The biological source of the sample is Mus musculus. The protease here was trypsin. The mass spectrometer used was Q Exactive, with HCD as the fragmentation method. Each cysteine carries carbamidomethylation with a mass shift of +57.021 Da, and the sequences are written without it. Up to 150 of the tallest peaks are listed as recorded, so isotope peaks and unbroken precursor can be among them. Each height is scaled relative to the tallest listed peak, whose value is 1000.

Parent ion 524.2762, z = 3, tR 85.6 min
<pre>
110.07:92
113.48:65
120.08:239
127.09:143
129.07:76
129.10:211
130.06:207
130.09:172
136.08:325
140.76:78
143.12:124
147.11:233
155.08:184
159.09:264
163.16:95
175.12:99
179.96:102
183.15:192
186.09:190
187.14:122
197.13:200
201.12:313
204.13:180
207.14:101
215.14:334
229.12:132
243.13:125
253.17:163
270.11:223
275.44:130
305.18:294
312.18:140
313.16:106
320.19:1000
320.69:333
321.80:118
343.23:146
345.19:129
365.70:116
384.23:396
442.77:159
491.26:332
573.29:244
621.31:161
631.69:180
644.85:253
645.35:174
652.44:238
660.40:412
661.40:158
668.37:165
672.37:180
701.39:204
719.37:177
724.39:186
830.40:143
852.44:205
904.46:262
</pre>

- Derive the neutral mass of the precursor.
  1569.807 Da, calculated as (m/z − 1.00728) × 3.

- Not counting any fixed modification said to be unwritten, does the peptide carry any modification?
  No, none to report.

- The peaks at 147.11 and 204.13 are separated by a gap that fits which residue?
  The spacing comes out at 57.02. That corresponds to glycine (G), residue mass 57.02.

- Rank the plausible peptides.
  IRNPWGQVEWTGK
Match confidence: 0.99

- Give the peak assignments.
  {"127.09": "b2-NH3++", "129.10": "y1-H2O", "130.09": "y1-NH3", "147.11": "y1", "159.09": "immonium W", "204.13": "y2", "253.17": "b2-NH3", "305.18": "y3", "384.23": "b3", "491.26": "y4", "719.37": "y6", "724.39": "b6", "830.40": "y7-NH3"}

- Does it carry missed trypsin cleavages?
  It contains 1, located after R2.

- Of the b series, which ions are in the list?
  b3 and b6.